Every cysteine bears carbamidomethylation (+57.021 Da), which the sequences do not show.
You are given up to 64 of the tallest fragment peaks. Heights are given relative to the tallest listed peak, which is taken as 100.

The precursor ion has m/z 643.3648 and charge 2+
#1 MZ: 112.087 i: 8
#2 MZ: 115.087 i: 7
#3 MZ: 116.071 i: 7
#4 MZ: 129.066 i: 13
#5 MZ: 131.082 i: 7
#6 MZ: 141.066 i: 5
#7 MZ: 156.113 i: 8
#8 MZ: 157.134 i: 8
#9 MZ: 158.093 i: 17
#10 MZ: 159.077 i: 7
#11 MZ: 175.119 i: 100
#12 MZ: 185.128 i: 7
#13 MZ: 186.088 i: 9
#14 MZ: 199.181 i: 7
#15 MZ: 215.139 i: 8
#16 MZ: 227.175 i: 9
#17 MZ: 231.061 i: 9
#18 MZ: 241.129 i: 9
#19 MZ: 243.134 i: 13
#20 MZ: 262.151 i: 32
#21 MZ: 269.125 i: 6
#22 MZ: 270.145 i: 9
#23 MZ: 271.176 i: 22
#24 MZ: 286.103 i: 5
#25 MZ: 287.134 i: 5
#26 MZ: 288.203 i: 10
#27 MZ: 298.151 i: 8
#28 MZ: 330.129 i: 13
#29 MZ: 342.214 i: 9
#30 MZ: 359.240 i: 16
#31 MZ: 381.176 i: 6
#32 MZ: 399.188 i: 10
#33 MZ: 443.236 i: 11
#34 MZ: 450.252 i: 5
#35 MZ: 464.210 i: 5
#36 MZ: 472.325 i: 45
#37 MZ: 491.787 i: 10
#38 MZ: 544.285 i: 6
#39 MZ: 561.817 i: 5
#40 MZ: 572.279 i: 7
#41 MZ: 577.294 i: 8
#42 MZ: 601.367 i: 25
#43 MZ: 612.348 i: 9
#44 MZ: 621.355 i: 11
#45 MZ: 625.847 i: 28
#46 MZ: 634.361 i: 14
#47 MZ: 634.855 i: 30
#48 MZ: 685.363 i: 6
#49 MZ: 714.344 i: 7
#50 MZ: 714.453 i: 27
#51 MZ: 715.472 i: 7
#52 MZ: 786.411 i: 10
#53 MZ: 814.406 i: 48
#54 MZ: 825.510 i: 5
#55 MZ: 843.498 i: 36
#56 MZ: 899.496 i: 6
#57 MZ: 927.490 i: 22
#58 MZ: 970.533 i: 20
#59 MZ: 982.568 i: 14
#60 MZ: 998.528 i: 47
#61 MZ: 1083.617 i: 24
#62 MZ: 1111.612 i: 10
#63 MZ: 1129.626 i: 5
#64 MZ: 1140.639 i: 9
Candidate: GAGTRELELAIR
ID confidence: confident, 99%
Modifications: none
Chemical formula: C54H96N18O18
Monoisotopic mass: 1284.7150 Da
Mass error: +0.0 ppm
Bonds covered: 10 of 11
Neutral mass: 1284.715 Da
Order taken from the database: G1-A2
Assigned peaks: [(175.12, "y1"), (288.20, "y2"), (359.24, "y3"), (472.33, "y4"), (601.37, "y5"), (714.45, "y6"), (843.50, "y7"), (129.07, "b2"), (186.09, "b3"), (287.13, "b4"), (443.24, "b5"), (572.28, "b6"), (685.36, "b7"), (814.41, "b8"), (927.49, "b9"), (998.53, "b10"), (1111.61, "b11"), (271.18, "y2-NH3"), (342.21, "y3-NH3"), (982.57, "y8-NH3"), (491.79, "y8-NH3++"), (1083.62, "y9-NH3"), (1140.64, "y10-NH3"), (269.13, "b4-H2O"), (158.09, "a3"), (544.29, "a6"), (786.41, "a8"), (899.50, "a9"), (970.53, "a10"), (634.36, "p-H2O++"), (634.86, "p-NH3++"), (131.08, "GT-CO internal"), (141.07, "GT-H2O internal"), (157.13, "LA-CO internal"), (159.08, "GT internal"), (185.13, "LA internal"), (215.14, "EL-CO internal"), (243.13, "EL internal"), (112.09, "imm(R-NH3)")]

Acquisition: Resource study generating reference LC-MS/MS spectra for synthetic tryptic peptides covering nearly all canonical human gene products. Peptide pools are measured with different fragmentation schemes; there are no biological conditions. Experimental condition: run type: standard. Fragmentation type: HCD. The peptides are synthetic standards.